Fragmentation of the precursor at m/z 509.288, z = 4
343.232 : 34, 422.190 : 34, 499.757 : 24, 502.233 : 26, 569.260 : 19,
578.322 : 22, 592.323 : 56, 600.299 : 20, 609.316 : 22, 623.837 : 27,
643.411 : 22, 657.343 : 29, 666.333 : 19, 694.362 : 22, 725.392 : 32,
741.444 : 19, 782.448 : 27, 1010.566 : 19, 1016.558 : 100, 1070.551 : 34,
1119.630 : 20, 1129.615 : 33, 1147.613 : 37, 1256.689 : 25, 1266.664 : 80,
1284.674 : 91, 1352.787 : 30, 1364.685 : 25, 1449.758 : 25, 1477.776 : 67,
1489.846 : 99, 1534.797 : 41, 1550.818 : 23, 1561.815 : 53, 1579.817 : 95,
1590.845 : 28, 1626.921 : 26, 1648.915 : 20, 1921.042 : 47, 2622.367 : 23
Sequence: IFFHHLDNLRPSLTPVK - 0.99
Matched intensity: 27%
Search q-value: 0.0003
Source protein: WD repeat and FYVE domain-containing protein 3 (Wdfy3, Q6VNB8)
Species: Mus musculus
Measured neutral mass: 2033.123 Da
Identified fragments: y3 (343.232), y7 (741.444), y12 (1352.787), y13 (1489.846), y14 (1626.921), y16 (1921.042), b12 (1477.776), b13 (1590.845), int. FHH (422.190), int. FFHH (569.260)

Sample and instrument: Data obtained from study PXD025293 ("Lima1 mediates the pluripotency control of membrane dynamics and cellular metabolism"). The sample material stems from Mus musculus. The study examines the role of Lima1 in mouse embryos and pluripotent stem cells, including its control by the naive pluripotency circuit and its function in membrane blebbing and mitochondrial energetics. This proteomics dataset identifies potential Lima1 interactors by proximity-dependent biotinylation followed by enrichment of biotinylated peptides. Conditions of this sample: treatment: proximity-dependent biotinylation of Lima1 interactors; extract: anti-biotin antibody enrichment of biotinylated peptides. The protein sample was treated with trypsin for digestion. The data come from timsTOF Pro. Fragment peaks have been charge-reduced to 1+ wherever their charge could be determined.